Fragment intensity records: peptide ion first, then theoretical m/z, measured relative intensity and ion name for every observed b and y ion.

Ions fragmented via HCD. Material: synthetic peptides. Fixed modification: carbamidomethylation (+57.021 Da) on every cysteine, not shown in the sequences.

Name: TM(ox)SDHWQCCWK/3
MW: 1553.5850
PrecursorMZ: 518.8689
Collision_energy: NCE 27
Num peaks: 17
147.113 9 y1
249.090 9 b2
294.608 2 b5++
333.192 5 y2
387.647 1 b6++
451.149 1 b4
451.677 2 b7++
484.199 9 y6++
493.223 7 y3
552.729 21 y7++
588.208 9 b5
610.242 6 y8++
653.253 22 y4
653.758 100 y9++
727.276 48 y10++
781.312 18 y5
967.391 11 y6

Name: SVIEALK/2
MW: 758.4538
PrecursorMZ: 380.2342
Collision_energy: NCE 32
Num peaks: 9
147.113 27 y1
187.108 30 b2
260.197 29 y2
287.184 2 y5++
300.192 1 b3
331.234 41 y3
460.277 35 y4
573.361 100 y5
672.429 3 y6

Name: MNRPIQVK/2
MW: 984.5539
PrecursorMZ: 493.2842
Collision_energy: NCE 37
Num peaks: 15
147.113 65 y1
244.166 1 y4++
246.091 6 b2
246.181 27 y2
250.126 1 b4++
306.668 6 b5++
370.697 17 b6++
374.240 3 y3
402.192 36 b3
427.764 2 y7++
499.245 5 b4
612.329 78 b5
740.387 100 b6
839.456 14 b7
854.521 10 y7

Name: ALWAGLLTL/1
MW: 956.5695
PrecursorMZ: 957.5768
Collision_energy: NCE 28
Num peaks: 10
185.128 4 b2
233.150 10 y2
371.208 24 b3
442.245 17 b4
499.266 50 b5
587.376 4 y6
612.350 100 b6
725.434 39 b7
773.456 7 y7
826.482 25 b8

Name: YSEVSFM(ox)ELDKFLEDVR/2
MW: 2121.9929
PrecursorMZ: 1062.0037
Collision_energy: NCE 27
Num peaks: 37
175.119 9 y1
251.103 4 b2
274.187 100 y2
380.145 17 b3
389.214 9 y3
479.214 8 b4
518.257 8 y4
566.246 4 b5
631.341 11 y5
632.333 4 y10++
705.850 3 y11++
713.314 2 b6
778.409 15 y6
779.385 12 y12++
822.901 22 y13++
860.349 2 b7
872.435 15 y14++
906.504 32 y7
925.414 1 b15++
936.956 8 y15++
980.472 5 y16++
989.392 2 b8
1021.531 23 y8
1102.476 1 b9
1134.615 10 y9
1217.503 6 b10
1263.658 11 y10
1345.598 1 b11
1410.693 8 y11
1492.667 2 b12
1557.762 4 y12
1605.750 2 b13
1644.794 11 y13
1734.793 2 b14
1743.862 1 y14
1849.820 15 b15
1948.888 1 b16

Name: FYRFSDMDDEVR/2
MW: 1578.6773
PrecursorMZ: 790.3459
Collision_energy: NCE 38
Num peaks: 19
175.119 75 y1
274.187 100 y2
311.139 13 b2
403.230 56 y3
467.240 12 b3
518.257 45 y4
633.284 7 y5
635.280 6 y10++
701.341 6 b5
764.324 49 y6
816.367 63 b6
879.351 11 y7
947.408 7 b7
966.383 29 y8
1062.435 37 b8
1113.452 48 y9
1177.462 79 b9
1306.505 26 b10
1405.573 4 b11

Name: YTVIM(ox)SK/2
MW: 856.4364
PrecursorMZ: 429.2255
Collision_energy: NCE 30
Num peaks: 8
147.113 6 y1
234.145 18 y2
265.118 29 b2
297.170 2 y5++
381.180 49 y3
494.264 62 y4
593.333 100 y5
694.380 65 y6

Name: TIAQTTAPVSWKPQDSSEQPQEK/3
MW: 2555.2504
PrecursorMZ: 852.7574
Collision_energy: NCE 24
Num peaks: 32
147.113 1 y1
215.139 73 b2
276.155 2 y2
286.176 24 b3
404.214 1 y3
414.235 16 b4
501.267 21 y4
515.282 12 b5
616.330 4 b6
629.325 4 y5
636.789 10 y11++
687.367 6 b7
700.836 8 y12++
758.368 3 y6
793.876 4 y13++
837.392 12 y14++
845.400 2 y7
883.488 1 b9
886.926 2 y15++
932.432 7 y8
935.453 100 y16++
970.971 31 y17++
1021.495 40 y18++
1047.459 2 y9
1072.019 47 y19++
1136.048 13 y20++
1141.058 1 b21++
1171.567 43 y21++
1175.517 1 y10
1272.570 19 y11
1400.665 2 y12
1673.777 1 y14